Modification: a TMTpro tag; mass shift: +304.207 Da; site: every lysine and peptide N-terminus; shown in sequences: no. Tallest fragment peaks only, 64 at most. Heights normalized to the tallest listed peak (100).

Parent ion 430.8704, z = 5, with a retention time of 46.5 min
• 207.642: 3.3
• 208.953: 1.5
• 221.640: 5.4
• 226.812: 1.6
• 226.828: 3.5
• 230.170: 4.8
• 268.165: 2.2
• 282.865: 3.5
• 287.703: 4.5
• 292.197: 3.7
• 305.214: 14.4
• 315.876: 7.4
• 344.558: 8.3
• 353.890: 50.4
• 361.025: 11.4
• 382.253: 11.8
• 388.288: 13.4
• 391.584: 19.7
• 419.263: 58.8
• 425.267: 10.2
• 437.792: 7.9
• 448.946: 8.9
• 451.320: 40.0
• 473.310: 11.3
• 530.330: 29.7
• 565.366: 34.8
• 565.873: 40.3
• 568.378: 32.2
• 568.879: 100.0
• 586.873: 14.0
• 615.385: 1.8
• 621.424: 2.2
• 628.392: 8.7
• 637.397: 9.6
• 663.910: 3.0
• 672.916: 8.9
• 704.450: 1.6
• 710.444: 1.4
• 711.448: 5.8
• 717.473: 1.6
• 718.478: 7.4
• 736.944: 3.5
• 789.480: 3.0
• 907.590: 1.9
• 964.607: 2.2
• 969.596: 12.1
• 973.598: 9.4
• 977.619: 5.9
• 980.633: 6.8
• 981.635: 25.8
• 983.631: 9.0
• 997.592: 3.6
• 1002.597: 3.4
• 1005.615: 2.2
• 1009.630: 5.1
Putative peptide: HKANLTAQINK (99%)
Calculated mass: 2149.3153 Da
Cleavages seen: 10 of 10
Peak identities: 221.640 b_1²⁺; 292.197 b_2³⁺; 305.214 tag ion; 315.876 b_3³⁺; 353.890 b_4³⁺; 391.584 b_5³⁺; 425.267 b_6³⁺; 437.792 b_2²⁺; 448.946 b_7³⁺; 451.320 y_1; 473.310 b_3²⁺; 530.330 b_4²⁺; 565.366 y_2; 586.873 b_5²⁺; 628.392 b_6-H2O²⁺; 637.397 b_6²⁺; 663.910 b_7-H2O²⁺; 672.916 b_7²⁺; 736.944 b_8²⁺; 789.480 y_4-NH3

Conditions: The digestion used trypsin. Mass spectrometer used: Orbitrap Fusion Lumos.